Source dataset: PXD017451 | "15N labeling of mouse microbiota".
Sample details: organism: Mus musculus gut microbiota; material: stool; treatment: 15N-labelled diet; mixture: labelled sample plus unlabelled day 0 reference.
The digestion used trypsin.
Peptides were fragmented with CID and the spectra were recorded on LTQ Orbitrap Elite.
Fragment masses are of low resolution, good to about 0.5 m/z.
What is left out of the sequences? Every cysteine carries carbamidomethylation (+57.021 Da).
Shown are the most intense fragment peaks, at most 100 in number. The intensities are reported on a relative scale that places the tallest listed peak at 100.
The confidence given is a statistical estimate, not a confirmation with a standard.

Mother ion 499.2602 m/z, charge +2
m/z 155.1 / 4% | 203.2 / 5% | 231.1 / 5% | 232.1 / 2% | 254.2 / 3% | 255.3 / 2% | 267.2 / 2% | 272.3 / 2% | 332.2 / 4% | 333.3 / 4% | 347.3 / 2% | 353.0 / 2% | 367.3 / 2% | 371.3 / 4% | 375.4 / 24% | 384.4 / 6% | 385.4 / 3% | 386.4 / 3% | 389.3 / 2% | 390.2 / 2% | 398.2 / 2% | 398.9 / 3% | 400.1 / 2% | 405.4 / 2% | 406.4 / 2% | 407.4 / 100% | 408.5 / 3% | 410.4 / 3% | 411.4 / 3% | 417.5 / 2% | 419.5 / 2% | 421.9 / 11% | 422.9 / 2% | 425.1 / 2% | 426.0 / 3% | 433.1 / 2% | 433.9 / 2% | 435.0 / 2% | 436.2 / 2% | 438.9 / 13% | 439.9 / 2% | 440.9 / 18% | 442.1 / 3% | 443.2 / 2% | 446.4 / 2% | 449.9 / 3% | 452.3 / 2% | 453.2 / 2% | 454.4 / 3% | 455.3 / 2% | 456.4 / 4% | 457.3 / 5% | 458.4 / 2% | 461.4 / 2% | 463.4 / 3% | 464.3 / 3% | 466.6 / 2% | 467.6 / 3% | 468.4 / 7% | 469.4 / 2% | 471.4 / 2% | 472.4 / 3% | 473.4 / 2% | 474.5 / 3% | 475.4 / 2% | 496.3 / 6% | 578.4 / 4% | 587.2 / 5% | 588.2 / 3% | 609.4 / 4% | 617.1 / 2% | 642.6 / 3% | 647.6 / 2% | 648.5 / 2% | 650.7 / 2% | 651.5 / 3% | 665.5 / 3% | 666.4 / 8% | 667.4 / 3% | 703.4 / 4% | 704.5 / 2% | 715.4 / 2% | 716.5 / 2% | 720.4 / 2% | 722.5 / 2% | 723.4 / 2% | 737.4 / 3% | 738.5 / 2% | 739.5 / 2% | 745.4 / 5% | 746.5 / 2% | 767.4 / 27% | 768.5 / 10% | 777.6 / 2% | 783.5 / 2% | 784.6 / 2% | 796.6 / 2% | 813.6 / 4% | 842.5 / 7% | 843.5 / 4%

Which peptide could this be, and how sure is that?
1. VMTGIYTGR (0.99)

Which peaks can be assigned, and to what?
767.4  y(7)
375.4  y(7)-H2O^2
440.9  y(8)-H2O^2
768.5  y(7) 13C
666.4  y(6)
496.3  y(4)
203.2  a(2)
231.1  b(2)
371.3  b(4)-H2O
609.4  y(5)
333.3  y(3)
332.2  b(3)
667.4  y(6) 13C
665.5  b(6)
389.3  b(4)

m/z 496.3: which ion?
m/z: 496.3 | Ion: y(4) | Description: the last 4 residues (YTGR), charge 1+

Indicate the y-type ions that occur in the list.
y3, y4, y5, y6 and y7.

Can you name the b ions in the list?
b2, b3, b4 and b6.

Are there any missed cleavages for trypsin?
None were missed.